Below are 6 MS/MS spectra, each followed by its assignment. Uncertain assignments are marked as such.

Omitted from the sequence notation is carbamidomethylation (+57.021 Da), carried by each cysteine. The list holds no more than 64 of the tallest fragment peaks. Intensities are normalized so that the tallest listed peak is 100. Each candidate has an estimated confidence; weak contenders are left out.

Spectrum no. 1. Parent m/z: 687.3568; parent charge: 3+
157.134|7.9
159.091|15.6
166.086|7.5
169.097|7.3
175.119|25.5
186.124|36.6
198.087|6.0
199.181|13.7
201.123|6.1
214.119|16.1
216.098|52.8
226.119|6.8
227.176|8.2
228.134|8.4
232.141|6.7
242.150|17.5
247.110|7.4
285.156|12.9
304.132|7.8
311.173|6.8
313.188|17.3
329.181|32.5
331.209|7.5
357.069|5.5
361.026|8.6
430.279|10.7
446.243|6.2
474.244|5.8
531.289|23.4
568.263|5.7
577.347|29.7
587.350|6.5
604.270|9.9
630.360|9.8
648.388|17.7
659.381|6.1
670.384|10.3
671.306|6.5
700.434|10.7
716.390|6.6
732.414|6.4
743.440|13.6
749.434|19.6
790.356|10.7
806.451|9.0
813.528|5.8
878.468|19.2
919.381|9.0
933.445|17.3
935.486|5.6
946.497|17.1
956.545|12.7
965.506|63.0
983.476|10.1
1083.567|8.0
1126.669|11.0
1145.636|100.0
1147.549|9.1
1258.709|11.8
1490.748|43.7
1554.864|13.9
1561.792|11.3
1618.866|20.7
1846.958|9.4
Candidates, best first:
* NVALTAPYFHSGQVWELK [medium, 75%]
Assigned peaks:
159.091,W immonium
186.124,a2
214.119,b2
285.156,b3
329.181,y5-NH3²⁺
946.497,y8
1083.567,y9
1490.748,y12
1561.792,y13
1846.958,y16

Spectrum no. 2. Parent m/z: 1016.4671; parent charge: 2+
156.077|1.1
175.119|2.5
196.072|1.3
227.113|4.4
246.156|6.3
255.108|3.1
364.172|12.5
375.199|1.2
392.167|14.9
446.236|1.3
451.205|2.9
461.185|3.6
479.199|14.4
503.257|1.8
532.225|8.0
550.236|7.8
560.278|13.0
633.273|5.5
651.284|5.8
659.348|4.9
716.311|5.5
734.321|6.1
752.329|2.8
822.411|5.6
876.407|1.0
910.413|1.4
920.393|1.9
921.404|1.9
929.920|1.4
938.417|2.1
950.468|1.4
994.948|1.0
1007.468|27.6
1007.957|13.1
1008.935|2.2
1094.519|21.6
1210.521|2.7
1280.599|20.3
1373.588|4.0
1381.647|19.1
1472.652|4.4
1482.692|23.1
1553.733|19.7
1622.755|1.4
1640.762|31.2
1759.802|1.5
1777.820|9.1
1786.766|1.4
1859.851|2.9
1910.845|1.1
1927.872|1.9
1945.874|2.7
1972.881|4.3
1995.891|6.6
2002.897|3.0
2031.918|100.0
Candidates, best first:
* MVT[+27.9949]YAGADKESGQFSWAR [very low, 20%]
* [+27.9949]-MVTYAGADKESGQFSWAR [very low, 15%]
* ANSSM[+15.9949]LNAALDHYGHTASR [very low, 10%]
Assigned peaks (best match):
175.119,y1
246.156,y2
633.273,b6-H2O
651.284,b6
920.393,b17-H2O²⁺
921.404,y8-NH3
1007.468,parent-H2O²⁺
1007.957,parent-NH3²⁺
1381.647,y12
1786.766,b16
2031.918,parent

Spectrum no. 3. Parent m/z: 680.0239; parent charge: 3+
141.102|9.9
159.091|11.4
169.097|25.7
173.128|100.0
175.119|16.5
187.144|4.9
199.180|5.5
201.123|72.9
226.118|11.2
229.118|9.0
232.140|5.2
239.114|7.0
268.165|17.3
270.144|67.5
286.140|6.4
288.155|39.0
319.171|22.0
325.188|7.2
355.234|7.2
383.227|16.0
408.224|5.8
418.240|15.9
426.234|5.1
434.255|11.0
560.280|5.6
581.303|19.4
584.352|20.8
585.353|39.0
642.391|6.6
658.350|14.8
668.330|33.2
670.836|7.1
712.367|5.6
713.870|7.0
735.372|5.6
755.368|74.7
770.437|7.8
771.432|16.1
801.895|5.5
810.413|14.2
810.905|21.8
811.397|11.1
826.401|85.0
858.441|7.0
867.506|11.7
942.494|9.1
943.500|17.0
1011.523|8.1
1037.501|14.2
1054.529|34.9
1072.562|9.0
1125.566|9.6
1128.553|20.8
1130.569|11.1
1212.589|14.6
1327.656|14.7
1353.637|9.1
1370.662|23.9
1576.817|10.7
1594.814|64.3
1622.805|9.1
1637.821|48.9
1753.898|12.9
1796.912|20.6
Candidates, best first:
* SISLPAVGTSAGK[+43.0058]ASSYVSGR [fairly high, 85%]
Mass error: +0.4 ppm; Intensity explained: 66%; Stretches of unproven order: S1-I2, P5-A6, G8-T9, G12-K13
Assigned peaks:
141.102,PA-CO internal
169.097,PA internal
173.128,a2
175.119,y1
201.123,b2
232.140,y2
268.165,PAV internal
270.144,b3-H2O
288.155,b3
319.171,y3
325.188,PAVG internal
383.227,b4-H2O
418.240,y4
426.234,PAVGT internal
581.303,y5
668.330,y6
735.372,y15²⁺
755.368,y7
810.413,y17-H2O²⁺
810.905,b17²⁺
811.397,b17²⁺ 13C
826.401,y8
1037.501,y10-NH3
1054.529,y10
1125.566,y11
1212.589,y12
1353.637,y14-NH3
1370.662,y14
1637.821,y17

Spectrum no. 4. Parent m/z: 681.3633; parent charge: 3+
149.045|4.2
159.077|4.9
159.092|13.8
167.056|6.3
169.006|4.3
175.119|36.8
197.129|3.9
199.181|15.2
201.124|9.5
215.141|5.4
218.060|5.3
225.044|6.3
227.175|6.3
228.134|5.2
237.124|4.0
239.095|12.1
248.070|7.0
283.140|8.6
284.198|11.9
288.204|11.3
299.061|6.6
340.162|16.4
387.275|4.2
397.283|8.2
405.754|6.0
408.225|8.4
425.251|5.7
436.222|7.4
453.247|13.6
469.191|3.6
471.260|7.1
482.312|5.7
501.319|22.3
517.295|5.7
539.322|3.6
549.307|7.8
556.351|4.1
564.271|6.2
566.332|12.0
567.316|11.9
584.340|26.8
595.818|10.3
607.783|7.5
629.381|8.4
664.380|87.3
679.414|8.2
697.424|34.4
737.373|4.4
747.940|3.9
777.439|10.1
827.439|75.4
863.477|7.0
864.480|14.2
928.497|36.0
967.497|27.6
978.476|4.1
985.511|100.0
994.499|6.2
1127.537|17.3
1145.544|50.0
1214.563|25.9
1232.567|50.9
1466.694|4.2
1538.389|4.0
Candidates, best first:
* EK[+43.0058]GLILLSCGTYYNVIR [fairly high, 90%]
Mass error: +0.7 ppm; Intensity explained: 80%; Species: Pseudomonas aeruginosa; Stretches of unproven order: E1-L4
Assigned peaks:
159.077,GT internal
175.119,y1
199.181,LI-CO internal
201.124,LS internal
218.060,CG internal
227.175,LI internal
248.070,SC internal
283.140,b2-H2O
284.198,GLI internal
288.204,y2
340.162,b3-H2O
387.275,y3
397.283,GLIL internal
405.754,b7²⁺
453.247,b4-H2O
471.260,b4
501.319,y4
556.351,a5
564.271,y9-H2O²⁺
566.332,b5-H2O
567.316,b5-NH3
584.340,b5
607.783,y10-H2O²⁺
664.380,y5
679.414,b6-H2O
697.424,b6
827.439,y6
928.497,y7
967.497,y8-H2O
985.511,y8
1127.537,y9-H2O
1145.544,y9
1214.563,y10-H2O
1232.567,y10

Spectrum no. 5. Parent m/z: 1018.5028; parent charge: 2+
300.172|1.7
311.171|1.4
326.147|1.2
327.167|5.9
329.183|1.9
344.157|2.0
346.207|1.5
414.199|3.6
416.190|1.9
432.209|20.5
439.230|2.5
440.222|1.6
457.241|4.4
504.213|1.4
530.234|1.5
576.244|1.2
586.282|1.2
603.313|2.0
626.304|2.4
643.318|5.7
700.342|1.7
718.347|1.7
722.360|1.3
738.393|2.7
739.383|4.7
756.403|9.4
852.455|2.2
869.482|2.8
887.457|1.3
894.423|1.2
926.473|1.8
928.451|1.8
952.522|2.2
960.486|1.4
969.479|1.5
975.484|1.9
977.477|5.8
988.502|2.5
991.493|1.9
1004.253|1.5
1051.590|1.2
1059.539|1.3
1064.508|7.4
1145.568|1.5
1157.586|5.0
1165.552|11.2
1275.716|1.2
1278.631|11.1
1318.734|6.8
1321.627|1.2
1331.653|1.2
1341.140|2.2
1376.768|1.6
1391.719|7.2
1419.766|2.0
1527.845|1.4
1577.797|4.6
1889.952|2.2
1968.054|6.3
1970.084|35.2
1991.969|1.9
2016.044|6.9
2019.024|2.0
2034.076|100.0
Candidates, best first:
* INTQ[+0.9840]WLLTSGTTEANAWK as its M+1 isotope [medium, 80%]
Assigned peaks:
311.171,b3-H2O
329.183,b3
440.222,b4-H2O
626.304,b5-H2O
700.342,y6-H2O
718.347,y6
739.383,b6-H2O
852.455,b7-H2O
977.477,y9
1064.508,y10
1165.552,y11
1278.631,y12
1391.719,y13
1577.797,y14

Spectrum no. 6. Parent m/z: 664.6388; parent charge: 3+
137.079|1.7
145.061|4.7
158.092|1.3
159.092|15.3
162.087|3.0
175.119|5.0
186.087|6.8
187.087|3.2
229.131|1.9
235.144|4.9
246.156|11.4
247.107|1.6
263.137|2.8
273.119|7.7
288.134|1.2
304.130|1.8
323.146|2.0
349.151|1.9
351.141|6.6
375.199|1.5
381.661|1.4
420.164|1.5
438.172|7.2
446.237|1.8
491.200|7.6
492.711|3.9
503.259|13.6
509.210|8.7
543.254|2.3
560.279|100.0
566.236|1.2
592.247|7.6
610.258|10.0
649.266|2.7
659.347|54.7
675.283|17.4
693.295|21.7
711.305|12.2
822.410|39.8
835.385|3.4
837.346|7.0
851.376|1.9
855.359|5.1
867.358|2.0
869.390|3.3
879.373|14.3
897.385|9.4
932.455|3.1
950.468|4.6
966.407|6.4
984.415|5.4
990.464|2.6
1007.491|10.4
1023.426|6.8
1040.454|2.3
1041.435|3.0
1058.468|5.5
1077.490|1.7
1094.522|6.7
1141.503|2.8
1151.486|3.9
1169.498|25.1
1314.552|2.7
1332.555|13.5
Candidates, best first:
* ASQ[+0.9840]GWGM[+15.9949]GIHQYQLNER [medium, 65%]
Assigned peaks:
158.092,y1-NH3
159.092,W immonium
175.119,y1
659.347,y5
822.410,y6
932.455,y7-H2O
950.468,y7

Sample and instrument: Species sampled: Pseudomonas aeruginosa BWHPSA046. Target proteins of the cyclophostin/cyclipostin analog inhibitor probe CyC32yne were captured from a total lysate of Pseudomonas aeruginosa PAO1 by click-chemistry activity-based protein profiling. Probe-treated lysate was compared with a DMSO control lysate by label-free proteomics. Protease for the digest: trypsin. Spectrometer: Q Exactive Plus. Peaks come from MaxQuant's processed lists, in which most multiply charged fragments are given as 1+.